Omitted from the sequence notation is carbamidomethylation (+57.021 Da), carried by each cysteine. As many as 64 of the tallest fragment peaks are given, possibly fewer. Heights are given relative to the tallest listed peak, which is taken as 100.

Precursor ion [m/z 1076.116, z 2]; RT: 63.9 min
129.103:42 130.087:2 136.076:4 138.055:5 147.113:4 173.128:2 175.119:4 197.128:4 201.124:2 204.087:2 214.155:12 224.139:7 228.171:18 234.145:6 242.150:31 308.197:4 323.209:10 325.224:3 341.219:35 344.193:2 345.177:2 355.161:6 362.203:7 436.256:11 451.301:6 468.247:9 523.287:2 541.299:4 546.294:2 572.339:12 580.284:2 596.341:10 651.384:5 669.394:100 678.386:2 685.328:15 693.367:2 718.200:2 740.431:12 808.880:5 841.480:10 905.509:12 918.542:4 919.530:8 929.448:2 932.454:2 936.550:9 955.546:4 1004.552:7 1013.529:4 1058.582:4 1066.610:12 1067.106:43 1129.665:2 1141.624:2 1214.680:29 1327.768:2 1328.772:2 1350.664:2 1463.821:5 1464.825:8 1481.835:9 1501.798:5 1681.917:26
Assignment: QLVKPEQLPIYTAPPLQSK with an M+1 precursor
Chance of being right: 90%
Alternatives: none found
Modified residues: none; Formula: C100H164N24O28; Calculated mass: 2149.2147 Da; Explained intensity: 86%; Bond coverage: 12 of 18; Source protein: MICOS complex subunit MIC27 (APOOL, Q6UXV4); Taxon: Homo sapiens; Measured neutral mass: 2150.217 Da (M+1 peak); Residues the ladder does not order: Q1-L2, P5-Q7, P9-Y11, P15-L16
Peak identities:
129.103 42 y_1-H2O
130.087 2 y_1-NH3
136.076 4 Imm-Y
138.055 5 ?
147.113 4 y_1
173.128 2 ?
175.119 4 ?
197.128 4 ?
201.124 2 ?
204.087 2 ?
214.155 12 a_2
224.139 7 b_2-H2O
228.171 18 internal-VK
234.145 6 y_2
242.150 31 b_2
308.197 4 internal-PPL
323.209 10 b_3-H2O
325.224 3 internal-VKP
341.219 35 b_3
344.193 2 y_3-H2O
345.177 2 y_3-NH3
355.161 6 internal-PEQ
362.203 7 y_3
436.256 11 internal-PPLQ
451.301 6 b_4-H2O
468.247 9 internal-PEQL
523.287 2 internal-PPLQS
541.299 4 ?
546.294 2 internal-PIYTA
572.339 12 y_5
580.284 2 ?
596.341 10 ?
651.384 5 y_6-H2O
669.394 100 y_6
678.386 2 b_6-NH3
685.328 15 ?
693.367 2 ?
718.200 2 ?
740.431 12 y_7
808.880 5 ?
841.480 10 y_8
905.509 12 y_16 2+
918.542 4 b_8-H2O
919.530 8 b_8-NH3
929.448 2 ?
932.454 2 ?
936.550 9 b_8
955.546 4 ?
1004.552 7 ?
1013.529 4 ?
1058.582 4 ?
1066.610 12 parent-H2O 2+
1067.106 43 parent-NH3 2+
1129.665 2 b_10-NH3
1141.624 2 ?
1214.680 29 y_11
1327.768 2 y_12
1328.772 2 y_12 13C
1350.664 2 ?
1463.821 5 b_13-H2O
1464.825 8 b_13-H2O 13C
1481.835 9 b_13
1501.798 5 ?
1681.917 26 y_15

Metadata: The sample was sourced from Homo sapiens. Conditions of this sample: material: kidney tissue; method: LC-MS/MS, Q Exactive HF. The digest was prepared with trypsin. Fragmentation method: HCD.